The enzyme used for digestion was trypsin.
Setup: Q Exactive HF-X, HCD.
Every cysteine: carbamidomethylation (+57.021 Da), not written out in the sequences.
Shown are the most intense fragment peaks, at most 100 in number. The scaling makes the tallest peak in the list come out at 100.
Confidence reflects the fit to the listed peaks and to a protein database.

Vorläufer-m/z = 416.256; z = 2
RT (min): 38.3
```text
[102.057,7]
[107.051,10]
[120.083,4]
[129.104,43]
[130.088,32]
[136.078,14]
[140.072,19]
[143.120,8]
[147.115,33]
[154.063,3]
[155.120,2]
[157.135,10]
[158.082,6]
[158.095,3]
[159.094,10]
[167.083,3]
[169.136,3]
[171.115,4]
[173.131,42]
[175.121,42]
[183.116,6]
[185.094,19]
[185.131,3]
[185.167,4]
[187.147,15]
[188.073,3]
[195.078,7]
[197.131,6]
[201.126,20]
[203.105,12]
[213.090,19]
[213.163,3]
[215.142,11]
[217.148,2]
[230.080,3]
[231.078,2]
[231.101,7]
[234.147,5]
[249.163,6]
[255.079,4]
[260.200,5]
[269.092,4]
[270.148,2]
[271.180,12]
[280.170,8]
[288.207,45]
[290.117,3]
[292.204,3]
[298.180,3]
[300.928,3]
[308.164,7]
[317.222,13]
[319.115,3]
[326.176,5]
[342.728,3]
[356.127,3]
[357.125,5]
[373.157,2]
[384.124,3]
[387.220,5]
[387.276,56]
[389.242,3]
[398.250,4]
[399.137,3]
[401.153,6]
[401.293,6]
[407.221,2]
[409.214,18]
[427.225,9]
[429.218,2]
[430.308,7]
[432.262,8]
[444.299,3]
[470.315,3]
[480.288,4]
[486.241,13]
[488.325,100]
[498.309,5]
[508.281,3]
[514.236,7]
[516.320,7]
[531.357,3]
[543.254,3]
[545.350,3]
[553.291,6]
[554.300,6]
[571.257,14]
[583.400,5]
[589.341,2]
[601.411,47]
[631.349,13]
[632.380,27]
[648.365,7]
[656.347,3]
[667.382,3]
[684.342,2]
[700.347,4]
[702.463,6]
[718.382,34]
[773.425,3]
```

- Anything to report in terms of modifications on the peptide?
  Modifications to report: none.

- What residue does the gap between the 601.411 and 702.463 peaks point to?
  The gap comes to 101.052. The residue that fits is threonine (T), residue mass 101.048.

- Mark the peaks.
  m/z 175.121: y1
m/z 288.207: y2
m/z 387.276: y3
m/z 488.325: y4
m/z 601.411: y5
m/z 702.463: y6
m/z 231.101: b2
m/z 158.095: y1-NH3
m/z 271.180: y2-NH3
m/z 470.315: y4-H2O
m/z 583.400: y5-H2O
m/z 292.204: y5-H2O^2
m/z 342.728: y6-H2O^2
m/z 213.090: b2-H2O
m/z 326.176: b3-H2O
m/z 427.225: b4-H2O
m/z 102.057: a1
m/z 203.105: a2

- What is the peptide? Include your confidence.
  ETLTVIR, 0.99
Likely interfering peptide: ISDDIIR/2 at m/z 416.24, with b2 201.126, y3 401.293, y4 516.320, y5 631.349, y6 718.382